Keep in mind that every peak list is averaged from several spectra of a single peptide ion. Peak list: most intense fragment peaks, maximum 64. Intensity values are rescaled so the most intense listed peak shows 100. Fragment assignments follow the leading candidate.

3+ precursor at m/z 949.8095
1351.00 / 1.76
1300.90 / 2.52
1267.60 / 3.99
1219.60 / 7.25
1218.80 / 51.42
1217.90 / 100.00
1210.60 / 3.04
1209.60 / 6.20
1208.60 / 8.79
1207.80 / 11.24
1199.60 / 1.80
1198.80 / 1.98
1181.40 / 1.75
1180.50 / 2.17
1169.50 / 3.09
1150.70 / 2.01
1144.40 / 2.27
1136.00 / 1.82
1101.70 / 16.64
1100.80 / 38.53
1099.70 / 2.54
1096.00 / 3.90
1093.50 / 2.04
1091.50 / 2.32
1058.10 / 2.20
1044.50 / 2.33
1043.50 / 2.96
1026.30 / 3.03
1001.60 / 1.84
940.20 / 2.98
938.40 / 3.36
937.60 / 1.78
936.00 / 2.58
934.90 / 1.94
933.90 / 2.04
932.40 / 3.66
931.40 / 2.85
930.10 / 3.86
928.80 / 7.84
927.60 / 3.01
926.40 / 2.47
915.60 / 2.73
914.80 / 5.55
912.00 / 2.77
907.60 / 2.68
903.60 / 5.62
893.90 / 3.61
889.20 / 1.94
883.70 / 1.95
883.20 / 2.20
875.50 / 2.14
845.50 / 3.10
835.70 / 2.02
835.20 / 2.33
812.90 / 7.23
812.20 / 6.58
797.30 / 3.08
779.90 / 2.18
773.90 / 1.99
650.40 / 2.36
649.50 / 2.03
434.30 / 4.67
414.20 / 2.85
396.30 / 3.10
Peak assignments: y3 +WTK 434.30; y5 +TD 650.40; y6 +F 797.30; y8 +VF 1043.50; y9 +H 1180.50; y18 2+ 1100.80; y20 2+ +PH 1217.90; b5 414.20; b20 2+ 1099.70; b22 2+ +TD 1207.80; y7-H2O 926.40; b5-H2O 396.30; y9 isotope 1181.40
Peptide matches: {"GGSLVPHPFGISLFEEHVFFTDWTK": 0.99}
Calculated monoisotopic mass: 2846.4068 Da
Share of listed intensity explained: 44%
Source protein: Low-density lipoprotein receptor-related protein 2 (Lrp2, P98158)
Residues: 596-620
Organism: Rattus norvegicus
Order taken from the database: G1-V5, P6-H7, P8-E16, V18-F19, T21-D22, W23-K25

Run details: The sample was prepared from Rattus norvegicus. Dissociation method: CID. Fragment m/z values are accurate only to about 0.5.